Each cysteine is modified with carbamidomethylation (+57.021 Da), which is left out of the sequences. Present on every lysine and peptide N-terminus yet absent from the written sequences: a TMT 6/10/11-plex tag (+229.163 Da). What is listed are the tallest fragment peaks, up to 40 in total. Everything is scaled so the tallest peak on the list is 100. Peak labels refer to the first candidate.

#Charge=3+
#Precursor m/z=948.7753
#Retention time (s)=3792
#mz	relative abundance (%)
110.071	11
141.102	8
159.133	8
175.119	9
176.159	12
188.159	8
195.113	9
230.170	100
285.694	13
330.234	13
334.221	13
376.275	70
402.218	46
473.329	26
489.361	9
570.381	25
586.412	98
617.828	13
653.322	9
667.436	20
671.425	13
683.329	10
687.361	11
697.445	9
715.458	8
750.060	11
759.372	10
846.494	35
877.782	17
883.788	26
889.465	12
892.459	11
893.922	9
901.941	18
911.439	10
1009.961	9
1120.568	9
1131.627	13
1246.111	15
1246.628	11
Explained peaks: 110.071 imm(H) | 230.170 tag ion | 376.275 y1 | 402.218 b2 | 489.361 y2 | 586.412 y3 | 653.322 b4 | 697.445 y4-H2O | 715.458 y4 | 846.494 y5 | 892.459 b6-H3PO4 | 1120.568 b8-H3PO4 | 1131.627 y8
Match: GDHNRT[Phospho]LDRS[Phospho]GDLGDMEPLK
Probability: 99%
Formula: C106[13C]8H190N32[15N]2O44P2S
Theoretical neutral mass: 2843.3080 Da
Precursor error: -1.4 ppm
Intensity explained: 54%
From protein: Catenin delta-1 (CTNND1, O60716)
Species: Homo sapiens
Stretches of unproven order: G1-D2, H3-N4, R5-D12, L13-D15

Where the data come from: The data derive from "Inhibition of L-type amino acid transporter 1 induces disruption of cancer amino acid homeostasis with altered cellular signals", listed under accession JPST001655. Taxon: Homo sapiens. The proteins had been digested by trypsin. Tandem mass spectra were obtained on Q Exactive.